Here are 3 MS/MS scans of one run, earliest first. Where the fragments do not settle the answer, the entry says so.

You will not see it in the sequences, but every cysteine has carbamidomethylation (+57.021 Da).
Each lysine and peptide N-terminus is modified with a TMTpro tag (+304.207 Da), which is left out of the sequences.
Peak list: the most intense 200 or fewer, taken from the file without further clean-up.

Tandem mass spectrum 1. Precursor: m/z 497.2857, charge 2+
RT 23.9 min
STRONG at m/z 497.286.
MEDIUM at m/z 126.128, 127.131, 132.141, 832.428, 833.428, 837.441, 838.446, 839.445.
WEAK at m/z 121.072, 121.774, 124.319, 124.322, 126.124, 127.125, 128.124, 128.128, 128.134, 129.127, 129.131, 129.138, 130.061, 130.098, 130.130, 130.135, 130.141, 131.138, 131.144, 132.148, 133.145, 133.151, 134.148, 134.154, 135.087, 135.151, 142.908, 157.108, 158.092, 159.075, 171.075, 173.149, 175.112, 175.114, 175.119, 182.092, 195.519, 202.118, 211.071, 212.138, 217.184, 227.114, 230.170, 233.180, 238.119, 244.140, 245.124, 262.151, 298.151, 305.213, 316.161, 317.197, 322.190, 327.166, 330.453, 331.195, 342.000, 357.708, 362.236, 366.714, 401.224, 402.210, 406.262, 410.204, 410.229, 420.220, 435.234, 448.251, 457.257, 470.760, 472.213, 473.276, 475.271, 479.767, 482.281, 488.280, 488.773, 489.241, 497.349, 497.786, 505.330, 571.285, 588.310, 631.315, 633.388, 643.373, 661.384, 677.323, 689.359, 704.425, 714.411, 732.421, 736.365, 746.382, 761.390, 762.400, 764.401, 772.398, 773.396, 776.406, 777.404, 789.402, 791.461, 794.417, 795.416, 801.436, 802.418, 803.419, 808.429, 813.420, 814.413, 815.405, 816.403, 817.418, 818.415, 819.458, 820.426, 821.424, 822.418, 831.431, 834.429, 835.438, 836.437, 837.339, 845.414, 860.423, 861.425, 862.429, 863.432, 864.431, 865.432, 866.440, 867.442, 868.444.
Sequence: TVS(-18.01)SASR
Match probability: 70%
Lower-ranked matches: TVSS(-18.01)ASR (15%)
Same sequence; the site is what is uncertain.
Explained peaks, assuming the first:
126.12	reporter
126.13	reporter
127.13	reporter
127.13	reporter
128.12	reporter
128.13	reporter
128.13	reporter
129.13	reporter
129.13	reporter
129.14	reporter
130.13	reporter
130.14	reporter
130.14	reporter
131.14	reporter
131.14	reporter
132.14	reporter
132.15	reporter
133.15	reporter
133.15	reporter
134.15	reporter
134.15	reporter
135.15	reporter
157.11	y1-18
158.09	y1-17
175.12	y1
244.14	y2-18
245.12	y5^2+
262.15	y2
305.21	whole tag
316.16	y3-17
402.21	y4-18
406.26	b1
420.22	y4
472.21	y5-17
488.28	p-18^2+
488.77	p-17^2+
489.24	y5
497.29	p^2+
497.79	p^2+ isotope
505.33	b2
571.29	y6-17
588.31	y6
633.39	a4
643.37	b4-18
661.38	b4
704.43	a5
714.41	b5-18
732.42	b5
791.46	a6
801.44	b6-18
819.46	b6

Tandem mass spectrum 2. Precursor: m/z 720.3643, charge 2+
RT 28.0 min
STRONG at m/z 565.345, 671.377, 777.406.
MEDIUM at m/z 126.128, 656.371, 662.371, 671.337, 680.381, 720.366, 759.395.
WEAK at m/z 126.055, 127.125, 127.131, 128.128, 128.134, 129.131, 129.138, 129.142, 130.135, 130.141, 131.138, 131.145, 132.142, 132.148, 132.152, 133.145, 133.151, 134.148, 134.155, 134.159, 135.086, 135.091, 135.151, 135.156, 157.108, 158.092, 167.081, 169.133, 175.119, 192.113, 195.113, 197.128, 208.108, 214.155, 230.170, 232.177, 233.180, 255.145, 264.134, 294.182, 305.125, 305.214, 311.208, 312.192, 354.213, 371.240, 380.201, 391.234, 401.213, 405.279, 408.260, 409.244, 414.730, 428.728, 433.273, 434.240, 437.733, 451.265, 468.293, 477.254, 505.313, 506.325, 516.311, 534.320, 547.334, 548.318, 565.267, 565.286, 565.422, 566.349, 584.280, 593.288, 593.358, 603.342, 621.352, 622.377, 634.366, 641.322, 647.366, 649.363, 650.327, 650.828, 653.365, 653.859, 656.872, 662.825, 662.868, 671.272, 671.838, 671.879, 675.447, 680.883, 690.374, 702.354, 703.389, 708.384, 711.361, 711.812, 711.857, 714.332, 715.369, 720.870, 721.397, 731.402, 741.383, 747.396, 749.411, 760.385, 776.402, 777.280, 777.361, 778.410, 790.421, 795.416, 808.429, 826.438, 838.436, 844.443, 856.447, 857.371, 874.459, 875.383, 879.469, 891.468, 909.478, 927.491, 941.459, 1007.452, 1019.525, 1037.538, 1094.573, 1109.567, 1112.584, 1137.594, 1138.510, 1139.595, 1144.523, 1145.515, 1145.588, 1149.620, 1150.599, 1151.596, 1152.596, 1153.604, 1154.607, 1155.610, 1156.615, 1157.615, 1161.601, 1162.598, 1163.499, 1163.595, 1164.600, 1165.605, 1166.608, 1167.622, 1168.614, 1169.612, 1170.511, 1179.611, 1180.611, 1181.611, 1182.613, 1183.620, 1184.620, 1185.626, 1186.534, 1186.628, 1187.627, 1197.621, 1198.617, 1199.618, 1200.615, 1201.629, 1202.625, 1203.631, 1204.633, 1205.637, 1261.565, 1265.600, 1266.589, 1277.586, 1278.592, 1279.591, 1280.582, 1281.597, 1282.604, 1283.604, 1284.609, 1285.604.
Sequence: QTSSS(+79.97)PPPVR
Match probability: 98%
Modifications: phosphorylation on S5 | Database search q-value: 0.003
Explained peaks:
126.13	reporter
127.13	reporter
127.13	reporter
128.13	reporter
128.13	reporter
129.13	reporter
129.14	reporter
129.14	reporter
130.14	reporter
130.14	reporter
131.14	reporter
131.15	reporter
132.14	reporter
132.15	reporter
132.15	reporter
133.15	reporter
133.15	reporter
134.15	reporter
134.16	reporter
134.16	reporter
135.15	reporter
135.16	reporter
157.11	y1-18
158.09	y1-17
169.13	int. PV-28
175.12	y1
195.11	int. PP
197.13	int. PV
294.18	int. PPV
305.21	whole tag
354.21	y3-17
371.24	y3
391.23	int. PPPV
405.28	a1
433.27	b1
451.27	y4-17
468.29	y4
506.33	a2
516.31	b2-18
534.32	b2
548.32	y5-17
565.35	y5
566.35	y5 isotope
593.36	a3
603.34	b3-18
621.35	b3
634.37	y6-98
671.38	p-98^2+
671.88	p-98^2+ isotope
690.37	b4-18
708.38	b4
711.36	p-18^2+
711.86	p-18^2+ isotope
714.33	y6-18
720.37	p^2+
720.87	p^2+ isotope
777.41	b5-98
778.41	b5-98 isotope
808.43	y8-98
857.37	b5-18
874.46	b6-98
875.38	b5
909.48	y9-98
1007.45	y9
1167.62	b9-98
1265.60	b9

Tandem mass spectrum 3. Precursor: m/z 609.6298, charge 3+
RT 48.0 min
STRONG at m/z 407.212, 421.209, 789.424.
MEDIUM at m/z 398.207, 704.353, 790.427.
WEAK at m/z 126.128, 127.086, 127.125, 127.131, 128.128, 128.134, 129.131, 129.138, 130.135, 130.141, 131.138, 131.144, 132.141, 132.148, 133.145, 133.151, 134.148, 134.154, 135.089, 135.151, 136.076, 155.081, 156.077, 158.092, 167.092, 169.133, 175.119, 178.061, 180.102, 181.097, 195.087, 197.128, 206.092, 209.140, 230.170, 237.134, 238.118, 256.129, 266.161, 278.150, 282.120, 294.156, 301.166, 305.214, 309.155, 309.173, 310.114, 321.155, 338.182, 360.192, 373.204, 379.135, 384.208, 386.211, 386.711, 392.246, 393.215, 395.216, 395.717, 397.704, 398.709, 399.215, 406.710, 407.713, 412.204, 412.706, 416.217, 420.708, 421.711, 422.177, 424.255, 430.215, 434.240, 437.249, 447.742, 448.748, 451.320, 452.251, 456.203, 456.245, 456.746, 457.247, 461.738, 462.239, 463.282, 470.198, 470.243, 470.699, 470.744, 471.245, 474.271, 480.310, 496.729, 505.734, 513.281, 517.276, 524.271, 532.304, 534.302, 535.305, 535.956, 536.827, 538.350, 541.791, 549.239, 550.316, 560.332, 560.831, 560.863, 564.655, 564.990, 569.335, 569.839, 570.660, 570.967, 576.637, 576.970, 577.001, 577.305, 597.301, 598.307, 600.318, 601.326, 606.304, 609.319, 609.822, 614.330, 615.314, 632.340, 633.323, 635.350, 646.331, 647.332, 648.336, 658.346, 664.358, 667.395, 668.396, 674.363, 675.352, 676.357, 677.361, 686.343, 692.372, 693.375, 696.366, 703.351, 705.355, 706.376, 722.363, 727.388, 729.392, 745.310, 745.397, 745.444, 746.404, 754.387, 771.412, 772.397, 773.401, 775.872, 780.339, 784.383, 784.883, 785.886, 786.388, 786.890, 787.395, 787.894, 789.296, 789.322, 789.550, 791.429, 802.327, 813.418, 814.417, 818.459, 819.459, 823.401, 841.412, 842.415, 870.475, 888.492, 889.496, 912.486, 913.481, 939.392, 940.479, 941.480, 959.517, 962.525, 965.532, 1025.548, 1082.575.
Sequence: SAS(+79.97)N(+0.98)GHVPGTPVYR
Match probability: 85%
Modifications: phosphorylation on S3 and deamidation on N4
Explained peaks:
126.13	reporter
127.09	int. PG-28
127.13	reporter
127.13	reporter
128.13	reporter
128.13	reporter
129.13	reporter
129.14	reporter
130.14	reporter
130.14	reporter
131.14	reporter
131.14	reporter
132.14	reporter
132.15	reporter
133.15	reporter
133.15	reporter
134.15	reporter
134.15	reporter
135.15	reporter
136.08	immonium Y
155.08	int. PG
158.09	y1-17
167.09	int. GH-28
169.13	int. VP-28
175.12	y1
195.09	int. GH
197.13	int. VP
209.14	int. HV-28
237.13	int. HV
238.12	int. PGT-18
256.13	int. PGT
294.16	int. GHV
305.21	whole tag
309.17	y5-18^2+
310.11	int. N(+0.98)GH
321.16	y2-17
338.18	y2
360.19	int. PVY
386.21	y7-18^2+
386.71	y7-18^2+ isotope
392.25	b1
395.22	y7^2+
395.72	y7^2+ isotope
421.21	b6-98^2+
421.71	b6-98^2+ isotope
437.25	y3
452.25	int. PGTPV
463.28	b2
470.20	b6^2+
470.70	b6^2+ isotope
470.74	b7-98^2+
471.25	b7-98^2+ isotope
513.28	y9^2+
517.28	y4-17
532.30	b3-98
534.30	y4
535.31	y4 isotope
541.79	y10^2+
576.97	p-98^3+
577.31	p-98^3+ isotope
598.31	b10-98^2+
615.31	int. PGTPVY
635.35	y5
647.33	b4-98
648.34	b4-98 isotope
674.36	y6-18
675.35	y6-17
692.37	y6
693.38	y6 isotope
696.37	b12-98^2+
704.35	b5-98
705.36	b5-98 isotope
745.31	b4
771.41	y7-18
772.40	y7-17
773.40	y7-17 isotope
789.42	y7
790.43	y7 isotope
791.43	y7 2nd isotope
802.33	b5
841.41	b6-98
842.42	b6-98 isotope
870.48	y8-18
888.49	y8
889.50	y8 isotope
939.39	b6
940.48	b7-98
941.48	b7-98 isotope
1025.55	y9
1082.58	y10

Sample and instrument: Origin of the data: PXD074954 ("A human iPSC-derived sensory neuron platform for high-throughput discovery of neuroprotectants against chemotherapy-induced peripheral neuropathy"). Sample: Homo sapiens. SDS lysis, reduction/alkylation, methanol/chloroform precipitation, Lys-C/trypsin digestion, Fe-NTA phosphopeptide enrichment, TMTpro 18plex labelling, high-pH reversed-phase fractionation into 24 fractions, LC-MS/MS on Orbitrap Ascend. Sample conditions: run type: fraction series; extract: Fe-NTA phosphopeptide enrichment; fraction: 9. Proteins were digested with trypsin. Run on Orbitrap Ascend, fragmented with HCD.